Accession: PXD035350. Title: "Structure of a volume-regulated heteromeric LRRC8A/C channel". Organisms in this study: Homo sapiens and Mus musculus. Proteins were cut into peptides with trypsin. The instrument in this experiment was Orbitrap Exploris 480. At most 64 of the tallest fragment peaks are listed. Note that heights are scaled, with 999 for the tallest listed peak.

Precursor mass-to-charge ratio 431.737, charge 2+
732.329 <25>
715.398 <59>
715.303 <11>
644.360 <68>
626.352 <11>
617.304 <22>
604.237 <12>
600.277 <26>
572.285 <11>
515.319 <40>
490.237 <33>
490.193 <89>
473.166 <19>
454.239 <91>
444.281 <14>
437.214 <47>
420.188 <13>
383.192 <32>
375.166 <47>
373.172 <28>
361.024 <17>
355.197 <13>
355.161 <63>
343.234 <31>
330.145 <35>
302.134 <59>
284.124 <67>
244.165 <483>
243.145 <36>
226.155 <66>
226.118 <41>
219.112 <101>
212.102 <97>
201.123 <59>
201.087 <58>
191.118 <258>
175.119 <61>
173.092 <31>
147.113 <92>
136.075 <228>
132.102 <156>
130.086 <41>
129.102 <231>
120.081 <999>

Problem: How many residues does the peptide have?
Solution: The peptide is 8 residues long.

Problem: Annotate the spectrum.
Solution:
* 120.081 = Imm-F
* 129.102 = y1-H2O+
* 130.086 = y1-NH3+
* 147.113 = y1+
* 173.092 = internal-AT
* 191.118 = a2+
* 201.087 = internal-AE
* 201.123 = internal-TV
* 219.112 = b2+
* 226.155 = y2-H2O+
* 244.165 = y2+
* 284.124 = internal-EAT-H2O
* 302.134 = internal-EAT
* 330.145 = b3-H2O+
* 343.234 = y3+
* 373.172 = internal-AEAT
* 444.281 = y4+
* 515.319 = y5+
* 626.352 = y6-H2O+
* 644.360 = y6+
* 715.398 = y7+

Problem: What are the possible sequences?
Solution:
* FAEATVPK, 99%

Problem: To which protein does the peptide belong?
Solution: Propionyl-CoA carboxylase beta chain, mitochondrial (PCCB, P05166, Homo sapiens), residues 419 to 426 (other genes whose proteins hold it: 1).